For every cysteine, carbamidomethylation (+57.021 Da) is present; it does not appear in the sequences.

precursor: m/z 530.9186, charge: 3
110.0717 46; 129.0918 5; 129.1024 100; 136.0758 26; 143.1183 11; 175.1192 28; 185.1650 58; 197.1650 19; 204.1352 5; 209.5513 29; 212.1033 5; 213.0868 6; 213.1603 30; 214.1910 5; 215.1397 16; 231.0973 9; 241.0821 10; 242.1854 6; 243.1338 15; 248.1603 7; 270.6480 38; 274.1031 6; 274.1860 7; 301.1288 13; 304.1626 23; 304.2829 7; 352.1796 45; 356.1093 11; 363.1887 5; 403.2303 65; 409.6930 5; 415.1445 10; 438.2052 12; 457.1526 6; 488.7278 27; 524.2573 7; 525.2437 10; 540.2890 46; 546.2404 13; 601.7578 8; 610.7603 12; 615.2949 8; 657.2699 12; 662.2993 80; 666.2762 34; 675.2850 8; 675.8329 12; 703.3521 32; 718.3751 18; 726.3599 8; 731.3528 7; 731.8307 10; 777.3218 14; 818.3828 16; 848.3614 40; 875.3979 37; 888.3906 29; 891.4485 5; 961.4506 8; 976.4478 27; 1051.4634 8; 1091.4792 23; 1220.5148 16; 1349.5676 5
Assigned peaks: 110.0717 [immonium H], 136.0758 [immonium Y], 175.1192 [y1], 214.1910 [a2], 215.1397 [internal IE-CO], 242.1854 [b2], 243.1338 [internal IE], 270.6480 [y4^2], 274.1031 [internal DTG], 301.1288 [internal YH], 304.1626 [y2], 352.1796 [y5^2], 403.2303 [y3], 409.6930 [y6^2], 438.2052 [y7^2], 488.7278 [y8^2], 525.2437 [precursor-NH3^3], 540.2890 [y4], 546.2404 [y9^2], 601.7578 [y10-H2O^2], 610.7603 [y10^2], 615.2949 [b5], 666.2762 [y11-H2O^2], 675.2850 [y11^2], 703.3521 [y5], 731.8307 [y12^2], 818.3828 [y6], 875.3979 [y7], 888.3906 [b8], 976.4478 [y8], 1051.4634 [b9], 1091.4792 [y9], 1220.5148 [y10], 1349.5676 [y11]
Proposed peptides:
1) KIEEDTGDYHVER (confidence 99%)
PTMs: none; Chemical formula: C67H103N19O26; Error: +1.1 ppm; Share of listed intensity explained: 56%; Backbone bonds with an ion: 12 of 12; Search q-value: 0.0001; Order not fixed by the main ion series: none

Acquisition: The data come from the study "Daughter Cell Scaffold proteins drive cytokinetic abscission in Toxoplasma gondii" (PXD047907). Material from Toxoplasma gondii GT1 was analysed. The study characterises Daughter Cell Scaffold proteins (DCS1, DCS2, PP2A-B2/DCS3) needed for cytokinetic abscission in Toxoplasma gondii tachyzoites. HA-tagged auxin-degradable strains and the parental Tir1 strain were used in anti-HA co-immunoprecipitations, with input and bound fractions analysed by mass spectrometry to find interacting partners. Recorded for this sample: material: tachyzoites. The protease here was trypsin. MS used: Q Exactive.